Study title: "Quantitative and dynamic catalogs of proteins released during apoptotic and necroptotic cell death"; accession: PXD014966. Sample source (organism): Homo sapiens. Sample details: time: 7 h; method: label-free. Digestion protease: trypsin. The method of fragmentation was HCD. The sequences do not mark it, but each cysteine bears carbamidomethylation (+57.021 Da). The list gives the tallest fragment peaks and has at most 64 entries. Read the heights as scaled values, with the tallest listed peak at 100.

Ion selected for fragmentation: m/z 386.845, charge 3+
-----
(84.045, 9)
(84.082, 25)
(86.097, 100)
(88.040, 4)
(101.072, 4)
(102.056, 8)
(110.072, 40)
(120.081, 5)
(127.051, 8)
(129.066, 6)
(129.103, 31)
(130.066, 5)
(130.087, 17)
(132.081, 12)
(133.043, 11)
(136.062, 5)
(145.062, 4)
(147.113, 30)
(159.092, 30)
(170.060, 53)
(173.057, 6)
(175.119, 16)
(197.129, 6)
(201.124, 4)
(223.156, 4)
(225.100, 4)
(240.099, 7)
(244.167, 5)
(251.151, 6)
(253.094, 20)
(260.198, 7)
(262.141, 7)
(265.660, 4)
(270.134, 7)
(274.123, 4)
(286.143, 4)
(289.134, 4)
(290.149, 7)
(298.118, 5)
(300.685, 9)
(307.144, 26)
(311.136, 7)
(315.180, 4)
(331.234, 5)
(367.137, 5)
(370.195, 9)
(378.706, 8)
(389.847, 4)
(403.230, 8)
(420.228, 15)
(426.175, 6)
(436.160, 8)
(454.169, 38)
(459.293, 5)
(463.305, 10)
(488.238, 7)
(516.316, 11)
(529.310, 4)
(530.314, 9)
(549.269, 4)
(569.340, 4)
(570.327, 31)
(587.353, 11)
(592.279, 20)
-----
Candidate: DHSGGIGDICK - secure, 99%
PTMs: only the fixed ones
Elemental formula: C46H75N15O18S
Monoisotopic mass: 1157.5135 Da
Bonds covered: 6 of 10
Source protein: Endoribonuclease LACTB2 (LACTB2, Q53H82)
Protein's organism: Homo sapiens
Order taken from the database: D1-H2, S3-G5, G7-D8
Peaks accounted for:
ion	m/z
K-17 immonium	84.082
L/I immonium	86.097
a1	88.040
H immonium	110.072
b2^2	127.051
y1-18	129.103
y1-17	130.087
C(cam) immonium	133.043
internal SG	145.062
y1	147.113
internal GD	173.057
a2	225.100
b2	253.094
internal IC	274.123
internal IGD	286.143
y2-18	289.134
y2	307.144
y3	420.228
a5	426.175
b5-18	436.160
b5	454.169
y5	592.279